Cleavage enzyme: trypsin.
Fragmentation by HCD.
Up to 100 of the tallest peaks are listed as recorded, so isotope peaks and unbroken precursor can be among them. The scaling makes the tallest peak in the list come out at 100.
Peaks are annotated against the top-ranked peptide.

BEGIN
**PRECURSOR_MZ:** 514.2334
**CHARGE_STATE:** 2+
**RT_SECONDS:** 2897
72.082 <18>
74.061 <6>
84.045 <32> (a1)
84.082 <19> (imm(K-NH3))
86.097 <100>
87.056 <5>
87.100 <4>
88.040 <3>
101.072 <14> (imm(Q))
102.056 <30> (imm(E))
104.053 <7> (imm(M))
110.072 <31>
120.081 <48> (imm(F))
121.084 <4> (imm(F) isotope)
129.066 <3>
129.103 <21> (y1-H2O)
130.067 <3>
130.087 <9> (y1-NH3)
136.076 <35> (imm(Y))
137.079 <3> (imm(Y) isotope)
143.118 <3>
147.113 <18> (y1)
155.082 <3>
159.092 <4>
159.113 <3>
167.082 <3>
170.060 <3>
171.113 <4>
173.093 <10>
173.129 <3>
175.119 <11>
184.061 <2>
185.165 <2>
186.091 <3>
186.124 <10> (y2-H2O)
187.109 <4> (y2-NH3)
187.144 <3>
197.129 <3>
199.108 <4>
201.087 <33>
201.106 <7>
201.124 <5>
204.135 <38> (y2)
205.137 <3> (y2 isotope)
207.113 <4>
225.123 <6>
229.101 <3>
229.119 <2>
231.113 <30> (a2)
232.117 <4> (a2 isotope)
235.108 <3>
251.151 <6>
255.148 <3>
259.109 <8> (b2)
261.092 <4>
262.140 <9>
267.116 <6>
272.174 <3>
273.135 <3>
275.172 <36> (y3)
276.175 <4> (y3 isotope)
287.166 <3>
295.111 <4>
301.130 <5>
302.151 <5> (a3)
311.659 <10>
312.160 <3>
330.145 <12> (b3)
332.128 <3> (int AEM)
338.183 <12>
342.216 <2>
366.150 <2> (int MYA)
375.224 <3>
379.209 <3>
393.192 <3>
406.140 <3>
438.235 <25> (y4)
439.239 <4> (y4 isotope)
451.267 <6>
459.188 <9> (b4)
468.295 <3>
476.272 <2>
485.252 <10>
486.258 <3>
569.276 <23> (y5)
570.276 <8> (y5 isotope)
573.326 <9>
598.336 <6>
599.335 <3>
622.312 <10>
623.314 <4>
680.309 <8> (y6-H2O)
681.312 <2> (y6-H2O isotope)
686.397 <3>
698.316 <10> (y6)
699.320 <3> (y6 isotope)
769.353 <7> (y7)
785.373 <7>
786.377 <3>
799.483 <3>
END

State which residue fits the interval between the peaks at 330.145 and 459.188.
gap=129.043; residue=glutamate (E); residue mass=129.043

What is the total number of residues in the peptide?
A total of 9 residues.

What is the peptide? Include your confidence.
(-17.03)-QFAEMYAGK
Chance of being right: 99%
Further peaks fit a co-eluting peptide: SLHIFLQEPTIDK, charge 3, m/z 514.29; its peaks: b2 201.124, y2 262.140, b3 338.183, y3 375.224, b4 451.267, y4 476.272, y5 573.326, b5 598.336